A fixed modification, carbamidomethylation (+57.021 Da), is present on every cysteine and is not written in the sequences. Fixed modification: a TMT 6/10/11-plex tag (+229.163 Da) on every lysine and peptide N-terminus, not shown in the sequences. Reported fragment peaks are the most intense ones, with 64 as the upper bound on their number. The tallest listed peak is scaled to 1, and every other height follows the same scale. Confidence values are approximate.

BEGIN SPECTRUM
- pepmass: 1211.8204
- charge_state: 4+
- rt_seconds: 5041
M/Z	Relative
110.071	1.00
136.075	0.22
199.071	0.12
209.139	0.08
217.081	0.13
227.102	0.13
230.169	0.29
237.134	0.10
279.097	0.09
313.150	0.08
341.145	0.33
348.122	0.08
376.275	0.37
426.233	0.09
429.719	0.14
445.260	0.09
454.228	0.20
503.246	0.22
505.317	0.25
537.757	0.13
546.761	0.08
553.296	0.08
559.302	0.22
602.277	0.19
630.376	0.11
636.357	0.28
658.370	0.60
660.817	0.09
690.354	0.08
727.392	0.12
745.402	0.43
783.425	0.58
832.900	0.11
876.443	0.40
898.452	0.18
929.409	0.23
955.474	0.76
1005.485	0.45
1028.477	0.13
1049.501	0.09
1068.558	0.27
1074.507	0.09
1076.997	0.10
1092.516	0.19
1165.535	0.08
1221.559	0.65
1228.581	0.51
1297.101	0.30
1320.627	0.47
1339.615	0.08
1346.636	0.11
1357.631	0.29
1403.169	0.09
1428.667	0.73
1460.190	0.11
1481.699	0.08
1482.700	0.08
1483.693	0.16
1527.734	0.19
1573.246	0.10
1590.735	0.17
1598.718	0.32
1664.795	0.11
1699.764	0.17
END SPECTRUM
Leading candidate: SQNVSMESEVYDTPENIVHGSGSQLFDHVAECLGDFMEK
Assignment confidence: 99%
Alternative assignments: nothing close
Elemental formula: C202[13C]8H321N51[15N]2O72S3
Calculated monoisotopic mass: 4843.2457 Da
Cleavages seen: 27 of 38
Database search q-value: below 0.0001
From protein: Hexokinase-1 (Hk1, P17710)
Protein positions: 158-196
Taxon: Mus musculus
Neutral mass: 4843.252 Da
Peak assignments: y1 at 376.275, y2 at 505.317, y3 at 636.357, y4 at 783.425, y5 at 898.452, y6 at 955.474, y7 at 1068.558, y8 at 1228.581, y9 at 1357.631, y10 at 1428.667, y11 at 1527.734, y12 at 1664.795, y12++ at 832.900, y21++ at 1297.101, y22++ at 1346.636, y24++ at 1460.190, y26++ at 1573.246, b2 at 445.260, b3 at 559.302, b4 at 658.370, b5 at 745.402, b6 at 876.443, b7 at 1005.485, b8 at 1092.516, b9 at 1221.559, b10 at 1320.627, b11 at 1483.693, b12 at 1598.718, b13 at 1699.764, b27++ at 1590.735, y9-H2O at 1339.615, b5-H2O at 727.392, b8-H2O at 1074.507, a4 at 630.376, internal-ES-H2O at 199.071, internal-VH-CO at 209.139, internal-ES at 217.081, internal-PE at 227.102, internal-VH at 237.134, internal-YD at 279.097, internal-PEN at 341.145, internal-SME at 348.122, internal-PENI at 454.228, internal-PENIV at 553.296, internal-PENIVH at 690.354, imm H at 110.071, imm Y at 136.075, intact tag at 230.169

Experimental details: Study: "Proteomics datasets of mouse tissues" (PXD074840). The origin of the sample is Mus musculus. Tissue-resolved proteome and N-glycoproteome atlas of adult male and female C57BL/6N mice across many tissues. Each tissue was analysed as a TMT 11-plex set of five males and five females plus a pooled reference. Conditions of this sample: strain: C57BL/6N; sex: male and female mixed in TMT set. The enzyme used for digestion was trypsin. Note that the data were acquired on Orbitrap Exploris 240 with HCD fragmentation.